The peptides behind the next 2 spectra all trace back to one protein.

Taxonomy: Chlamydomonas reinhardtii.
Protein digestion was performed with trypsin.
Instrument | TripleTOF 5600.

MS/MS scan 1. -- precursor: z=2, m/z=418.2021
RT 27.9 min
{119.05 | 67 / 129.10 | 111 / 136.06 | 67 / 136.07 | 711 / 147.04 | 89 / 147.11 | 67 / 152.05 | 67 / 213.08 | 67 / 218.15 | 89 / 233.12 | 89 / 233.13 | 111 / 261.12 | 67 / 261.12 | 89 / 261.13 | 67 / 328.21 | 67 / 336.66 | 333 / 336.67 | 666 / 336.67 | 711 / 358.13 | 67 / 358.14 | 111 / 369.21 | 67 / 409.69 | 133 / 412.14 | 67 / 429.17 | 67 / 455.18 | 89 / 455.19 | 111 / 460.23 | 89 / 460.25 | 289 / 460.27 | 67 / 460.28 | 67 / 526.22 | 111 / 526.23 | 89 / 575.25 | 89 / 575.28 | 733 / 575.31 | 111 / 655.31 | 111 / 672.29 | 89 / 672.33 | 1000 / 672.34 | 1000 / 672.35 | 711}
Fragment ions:
y2 218.15
y4 460.25
y5 575.28
y6 672.33
y6^2+ 336.67
b2 261.12
y6-NH3 655.31
b3-H2O 358.14
a2 233.13
precursor-NH3^2+ 409.69
internal DNQ 358.13
internal DNQA 429.17
internal PDNQ 455.19
Imm-Y 136.07
Possible identities:
1) YPDNQAK (95%)

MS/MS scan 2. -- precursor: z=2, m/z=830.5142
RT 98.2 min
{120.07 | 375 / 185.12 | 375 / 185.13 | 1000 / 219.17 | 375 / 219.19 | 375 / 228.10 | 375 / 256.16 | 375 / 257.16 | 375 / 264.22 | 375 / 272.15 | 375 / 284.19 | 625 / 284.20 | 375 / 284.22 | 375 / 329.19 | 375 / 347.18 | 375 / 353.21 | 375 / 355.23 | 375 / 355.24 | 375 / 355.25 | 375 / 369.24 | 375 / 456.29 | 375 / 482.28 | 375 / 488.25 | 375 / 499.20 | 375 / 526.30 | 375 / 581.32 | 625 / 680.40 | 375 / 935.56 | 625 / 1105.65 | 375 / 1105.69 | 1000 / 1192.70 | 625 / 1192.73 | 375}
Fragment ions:
y5 581.32
y6 680.40
y9 935.56
y11 1105.65
y12 1192.70
b2 185.13
b3 284.19
b4 355.24
internal IAA 256.16
Possible identities:
1) ALVALSGIAAIVTYGLK (99%)

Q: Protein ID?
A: Photosystem I reaction center subunit VI, chloroplastic (PSAH, P13352).

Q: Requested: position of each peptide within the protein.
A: YPDNQAK (62-68), ALVALSGIAAIVTYGLK (85-101).

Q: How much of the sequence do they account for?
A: They cover 18% of the protein, 24 of its 130 residues.